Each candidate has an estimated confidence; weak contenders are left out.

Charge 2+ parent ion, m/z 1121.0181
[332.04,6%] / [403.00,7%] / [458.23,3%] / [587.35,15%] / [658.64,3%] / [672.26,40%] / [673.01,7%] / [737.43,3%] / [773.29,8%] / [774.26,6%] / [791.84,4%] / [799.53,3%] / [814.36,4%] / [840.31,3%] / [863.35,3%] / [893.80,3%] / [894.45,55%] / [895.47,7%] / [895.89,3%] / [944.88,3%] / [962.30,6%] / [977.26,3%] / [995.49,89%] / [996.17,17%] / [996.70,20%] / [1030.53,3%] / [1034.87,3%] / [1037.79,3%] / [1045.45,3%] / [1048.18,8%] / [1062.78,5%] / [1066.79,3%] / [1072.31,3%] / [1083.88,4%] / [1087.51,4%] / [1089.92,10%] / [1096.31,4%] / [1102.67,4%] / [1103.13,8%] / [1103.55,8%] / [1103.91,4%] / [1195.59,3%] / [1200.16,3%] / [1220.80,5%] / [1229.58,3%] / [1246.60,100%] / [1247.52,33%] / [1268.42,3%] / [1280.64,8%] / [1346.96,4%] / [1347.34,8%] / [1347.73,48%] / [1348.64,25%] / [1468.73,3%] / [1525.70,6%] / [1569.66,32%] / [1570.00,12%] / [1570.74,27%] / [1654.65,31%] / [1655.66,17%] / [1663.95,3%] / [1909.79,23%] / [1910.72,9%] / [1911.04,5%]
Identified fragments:
y3 +PSE	332.04
y6 +PDQ	672.26
y7 +T	773.29
y12	1246.60
y13 +T	1347.73
y16 +PPL	1654.65
b5	458.23
b6 +E	587.35
b9 +PPL	894.45
b10 +T	995.49
b13 +PST	1280.64
b15 +ST	1468.73
b16 +T	1569.66
b19 +PDQ	1909.79
y10-NH3	1045.45
y12-NH3	1229.58
b9 13C	895.47
y12 13C	1247.52
y13 13C	1348.64
y16 13C	1655.66
b19 13C	1910.72
Peptide: LASGEEPPLTPSTSTTPDQPSE
Confidence: fairly high, 90%
Modifications: none | Formula: C94H149N23O40 | Theoretical neutral mass: 2240.0332 Da | Precursor error: -5.2 ppm | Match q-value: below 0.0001 | Protein's organism: Prymnesium parvum | Residues the ladder does not order: L1-E5, P7-L9, P11-T13, S14-T15, P17-Q19, P20-E22

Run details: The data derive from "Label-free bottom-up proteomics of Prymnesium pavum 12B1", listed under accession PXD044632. The sample comes from Prymnesium parvum. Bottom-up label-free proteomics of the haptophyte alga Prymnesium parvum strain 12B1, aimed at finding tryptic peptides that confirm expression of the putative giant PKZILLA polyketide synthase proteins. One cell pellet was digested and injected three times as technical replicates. The proteins had been digested by trypsin. These are CID spectra acquired on Orbitrap Fusion. Low-resolution MS/MS; allow 0.5 m/z on fragment masses.